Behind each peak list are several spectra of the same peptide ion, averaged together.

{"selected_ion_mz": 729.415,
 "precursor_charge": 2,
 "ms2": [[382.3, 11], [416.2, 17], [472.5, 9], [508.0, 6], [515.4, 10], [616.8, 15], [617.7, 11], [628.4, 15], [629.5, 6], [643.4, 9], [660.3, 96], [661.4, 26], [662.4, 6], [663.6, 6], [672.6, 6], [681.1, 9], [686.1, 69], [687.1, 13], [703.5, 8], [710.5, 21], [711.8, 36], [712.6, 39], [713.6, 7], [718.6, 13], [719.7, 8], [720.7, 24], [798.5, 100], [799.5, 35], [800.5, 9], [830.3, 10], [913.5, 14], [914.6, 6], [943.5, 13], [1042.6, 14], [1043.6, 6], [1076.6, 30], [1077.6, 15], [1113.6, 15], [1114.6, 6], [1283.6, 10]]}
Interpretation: PQRYDAVLVAIGR
Estimated probability: 0.99
Other possibilities: none
Molecular formula: C65H108N20O18
Share of listed intensity explained: 68%
Bond coverage: 10 of 12
Protein: Dihydrolipoyl dehydrogenase (lpdA, P0A9P0)
Protein positions: 261-273
Taxon: Escherichia coli
Order not fixed by the main ion series: A6-V7, I11-G12
Peak assignments: 382.3 (b3) | 416.2 (y4) | 515.4 (y5) | 616.8 (y11^2) | 628.4 (y6) | 629.5 (y6 13C) | 643.4 (b5-NH3) | 660.3 (b5) | 661.4 (b5 13C) | 681.1 (y12^2) | 710.5 (y7-NH3) | 720.7 (p-H2O^2) | 798.5 (y8) | 799.5 (y8 13C) | 830.3 (b7) | 913.5 (y9) | 914.6 (y9 13C) | 943.5 (b8) | 1042.6 (b9) | 1043.6 (b9 13C) | 1076.6 (y10) | 1077.6 (y10 13C) | 1113.6 (b10) | 1114.6 (b10 13C) | 1283.6 (b12)

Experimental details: Sampled organism(s): Escherichia coli. Fragmentation | CID. Low-resolution MS/MS; allow 0.5 m/z on fragment masses.